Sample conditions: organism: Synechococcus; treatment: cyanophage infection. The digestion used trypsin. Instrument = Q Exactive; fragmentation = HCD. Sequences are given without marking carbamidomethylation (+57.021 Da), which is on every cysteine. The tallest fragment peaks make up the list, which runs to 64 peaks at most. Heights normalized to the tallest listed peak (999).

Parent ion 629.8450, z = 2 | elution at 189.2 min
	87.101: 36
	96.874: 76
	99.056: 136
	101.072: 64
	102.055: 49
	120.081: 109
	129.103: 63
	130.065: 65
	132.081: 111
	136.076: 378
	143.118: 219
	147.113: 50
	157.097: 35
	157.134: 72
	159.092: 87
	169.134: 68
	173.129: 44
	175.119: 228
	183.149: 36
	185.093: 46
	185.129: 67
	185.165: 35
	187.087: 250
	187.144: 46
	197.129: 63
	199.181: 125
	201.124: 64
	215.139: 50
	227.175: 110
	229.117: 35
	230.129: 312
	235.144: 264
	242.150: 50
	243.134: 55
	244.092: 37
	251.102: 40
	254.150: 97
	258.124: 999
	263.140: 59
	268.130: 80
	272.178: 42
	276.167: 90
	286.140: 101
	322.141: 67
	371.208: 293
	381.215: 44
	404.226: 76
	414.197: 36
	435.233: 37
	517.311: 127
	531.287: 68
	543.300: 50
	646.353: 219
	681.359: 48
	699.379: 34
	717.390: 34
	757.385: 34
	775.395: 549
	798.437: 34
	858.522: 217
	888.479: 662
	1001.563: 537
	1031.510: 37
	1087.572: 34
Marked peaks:
m/z 101.072: Imm-Q
m/z 102.055: Imm-E
m/z 159.092: Imm-W
m/z 175.119: y(1)
m/z 199.181: internal-LL-CO
m/z 215.139: internal-LE-CO
m/z 227.175: internal-LL
m/z 230.129: a(2)
m/z 242.150: internal-LQ
m/z 243.134: internal-LE
m/z 258.124: b(2)
m/z 276.167: y(2)
m/z 371.208: b(3)
m/z 404.226: y(3)
m/z 517.311: y(4)
m/z 646.353: y(5)
m/z 757.385: y(6)-H2O
m/z 775.395: y(6)
m/z 888.479: y(7)
m/z 1001.563: y(8)
Suggested sequence: AWLLEELQTR (prob. 0.99)
PTMs: none; Molecular formula: C57H91N15O17; Explained intensity: 57%; Cleavages seen: 8 of 9; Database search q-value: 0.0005; Cleavage: one end was not made by the enzyme; Stretches of unproven order: A1-W2